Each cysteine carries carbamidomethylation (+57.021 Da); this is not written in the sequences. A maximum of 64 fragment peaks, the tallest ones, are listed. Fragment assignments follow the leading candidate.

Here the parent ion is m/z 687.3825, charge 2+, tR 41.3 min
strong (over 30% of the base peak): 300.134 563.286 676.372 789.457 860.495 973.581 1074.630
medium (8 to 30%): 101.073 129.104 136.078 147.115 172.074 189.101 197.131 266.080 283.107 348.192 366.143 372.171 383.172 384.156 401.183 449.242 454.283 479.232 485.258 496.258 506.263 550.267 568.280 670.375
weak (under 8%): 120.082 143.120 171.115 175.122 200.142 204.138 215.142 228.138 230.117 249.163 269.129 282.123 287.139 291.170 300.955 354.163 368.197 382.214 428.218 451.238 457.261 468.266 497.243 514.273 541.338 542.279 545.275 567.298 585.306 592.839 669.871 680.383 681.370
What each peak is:
101.073 → immonium Q
129.104 → y_1-H2O
143.120 → int(IG-CO)
147.115 → y_1
171.115 → int(IG)
172.074 → b_2
197.131 → int(TI-H2O)
204.138 → y_2
215.142 → int(TI)
228.138 → int(IGG)
230.117 → int(QT)
269.129 → int(GQT-H2O)
282.123 → b_3-H2O
283.107 → b_3-NH3
287.139 → int(GQT)
291.170 → y_3
300.134 → b_3
348.192 → y_4
383.172 → b_4-H2O
384.156 → b_4-NH3
401.183 → b_4
449.242 → y_5
496.258 → b_5-H2O
497.243 → b_5-NH3
506.263 → y_6
514.273 → b_5
545.275 → y_7-H2O
563.286 → y_7
567.298 → b_6-H2O
568.280 → b_6-NH3
585.306 → b_6
592.839 → y_13-H2O++
676.372 → y_8
680.383 → b_7-H2O
681.370 → b_7-NH3
789.457 → y_9
860.495 → y_10
973.581 → y_11
1074.630 → y_12
Best match: NGQTIAIIGGTGSGK
Confidence: 99%
Also possible: n/a
Formula: C57H100N18O21; Monoisotopic mass: 1372.7310 Da; Backbone bonds with an ion: 13 of 14; Organism: Carnobacterium maltaromaticum; Order taken from the database: N1-G2

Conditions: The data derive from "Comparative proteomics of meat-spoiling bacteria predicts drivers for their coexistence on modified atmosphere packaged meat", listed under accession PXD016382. The sample: material: bacterial cells; medium: meat simulation medium; time: exponential growth phase. Proteins were subjected to digestion with trypsin. Instrument: Q Exactive HF-X (fragmentation by HCD).